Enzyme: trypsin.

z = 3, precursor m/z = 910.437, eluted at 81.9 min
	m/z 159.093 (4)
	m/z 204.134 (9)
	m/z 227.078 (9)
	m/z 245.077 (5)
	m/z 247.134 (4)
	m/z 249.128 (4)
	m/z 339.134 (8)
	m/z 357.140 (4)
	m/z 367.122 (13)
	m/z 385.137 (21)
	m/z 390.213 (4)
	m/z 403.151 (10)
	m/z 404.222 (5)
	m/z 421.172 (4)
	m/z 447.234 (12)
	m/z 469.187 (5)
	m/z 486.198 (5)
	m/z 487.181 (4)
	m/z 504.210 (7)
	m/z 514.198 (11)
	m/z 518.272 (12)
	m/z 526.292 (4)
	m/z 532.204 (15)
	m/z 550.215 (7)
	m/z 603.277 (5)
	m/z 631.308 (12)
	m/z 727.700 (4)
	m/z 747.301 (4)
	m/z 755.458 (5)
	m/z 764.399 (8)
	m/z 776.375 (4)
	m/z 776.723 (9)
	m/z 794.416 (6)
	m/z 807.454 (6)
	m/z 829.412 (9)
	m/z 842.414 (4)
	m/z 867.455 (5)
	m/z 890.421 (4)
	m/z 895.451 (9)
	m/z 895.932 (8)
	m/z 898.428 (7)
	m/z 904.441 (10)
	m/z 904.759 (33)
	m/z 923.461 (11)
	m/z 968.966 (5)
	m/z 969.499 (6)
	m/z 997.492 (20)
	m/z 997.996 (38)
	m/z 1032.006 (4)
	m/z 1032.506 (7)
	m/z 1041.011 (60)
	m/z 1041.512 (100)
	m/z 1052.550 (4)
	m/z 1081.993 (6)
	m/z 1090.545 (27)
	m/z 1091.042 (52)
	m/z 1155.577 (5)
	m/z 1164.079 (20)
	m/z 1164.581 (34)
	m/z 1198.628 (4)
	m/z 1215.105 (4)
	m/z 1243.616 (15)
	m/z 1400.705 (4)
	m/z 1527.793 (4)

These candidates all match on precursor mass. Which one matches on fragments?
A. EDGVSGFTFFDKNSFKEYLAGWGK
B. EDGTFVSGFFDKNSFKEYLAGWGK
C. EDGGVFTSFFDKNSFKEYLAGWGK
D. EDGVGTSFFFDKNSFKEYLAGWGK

Candidate B. Count of matched b and y ions: 13 for A, 17 for B, 13 for C and 13 for D.

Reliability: very strong, 99%
Ion assignments:
1041.512 y18++ isotope
1041.011 y18++
1091.042 y19++ isotope
997.996 y17++ isotope
1164.581 y20++ isotope
904.759 precursor-NH3+++
1090.545 y19++
385.137 b4-H2O
997.492 y17++
1164.079 y20++
532.204 b5-H2O
518.272 y5
447.234 y4
923.461 y8
403.151 b4
895.451 y15++
204.134 y2
764.399 y13++
1032.506 y18-NH3++
550.215 b5
794.416 y7
245.077 b2
1032.006 y18-H2O++
159.093 immonium W
421.172 internal DGTF
1527.793 y13
390.213 y3
1198.628 y10